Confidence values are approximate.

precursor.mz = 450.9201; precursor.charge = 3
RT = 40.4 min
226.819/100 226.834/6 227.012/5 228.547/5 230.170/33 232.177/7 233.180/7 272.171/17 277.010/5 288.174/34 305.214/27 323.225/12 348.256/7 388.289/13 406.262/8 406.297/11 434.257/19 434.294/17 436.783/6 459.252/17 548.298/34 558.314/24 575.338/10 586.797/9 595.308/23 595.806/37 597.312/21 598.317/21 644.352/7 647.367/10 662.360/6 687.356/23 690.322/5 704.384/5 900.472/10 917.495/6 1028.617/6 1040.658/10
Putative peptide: [+304.2071]-ENVEFRPR
Match probability: 0.99
Alternative assignments: none in contention
Molecular formula: C53[13C]7H96N16[15N]2O17
Theoretical neutral mass: 1349.7376 Da
Precursor error: +0.6 ppm
Bonds covered: 5 of 7
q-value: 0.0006
Source protein: Uncharacterized protein (Bd2726, Q6MJP4)
Location: 312-319
Precursor neutral mass: 1349.738 Da
Residues whose order the peaks leave open: F5-R6, P7-R8
Fragment annotation: y2 = 272.171, y4 = 575.338, y4++ = 288.174, y5 = 704.384, y7 = 917.495, y7++ = 459.252, b1 = 434.257, b2 = 548.298, b3 = 647.367, y4-NH3 = 558.314, y5-NH3 = 687.356, y7-NH3 = 900.472, a1 = 406.262, tag ion = 305.214

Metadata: The sample derives from Bdellovibrio bacteriovorus HD100. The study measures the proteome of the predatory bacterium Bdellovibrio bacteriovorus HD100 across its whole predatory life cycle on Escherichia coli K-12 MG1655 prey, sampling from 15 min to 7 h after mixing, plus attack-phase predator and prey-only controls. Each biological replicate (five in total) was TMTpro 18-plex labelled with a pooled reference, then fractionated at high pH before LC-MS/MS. Conditions of this sample: strain: HD100 and K-12 MG1655; material: cell pellet; genotype: wild type; medium: Ca/HEPES buffer. Cleaved with trypsin. Tandem mass spectra were obtained on Orbitrap Fusion Lumos.